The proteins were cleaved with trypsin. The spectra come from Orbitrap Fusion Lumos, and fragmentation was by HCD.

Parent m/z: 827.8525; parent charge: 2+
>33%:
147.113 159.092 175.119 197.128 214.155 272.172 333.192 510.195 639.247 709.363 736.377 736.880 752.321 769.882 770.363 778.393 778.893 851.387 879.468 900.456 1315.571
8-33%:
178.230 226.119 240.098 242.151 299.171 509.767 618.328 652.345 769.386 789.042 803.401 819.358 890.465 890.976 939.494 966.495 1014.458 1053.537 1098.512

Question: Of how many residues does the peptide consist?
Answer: The peptide is 14 residues long.

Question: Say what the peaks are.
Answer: 147.113 is y1 | 159.092 is immonium W | 214.155 is a2 | 242.151 is b2 | 299.171 is b3 | 333.192 is y2 | 618.328 is y5 | 803.401 is y7 | 900.456 is y8 | 1098.512 is y10-H3PO4 | 1315.571 is y12-H3PO4

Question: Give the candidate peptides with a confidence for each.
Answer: QLGC(+57.02)ES(+79.97)PGQGEVWK, probability 99%

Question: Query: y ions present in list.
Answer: y1, y2, y5, y7 and y8.

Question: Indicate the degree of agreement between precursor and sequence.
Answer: The mass error is +2.8 ppm, as the calculated m/z is 827.8502.

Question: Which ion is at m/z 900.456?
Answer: For m/z 900.456, the assignment is y8: the last 8 residues (PGQGEVWK), charge 1+.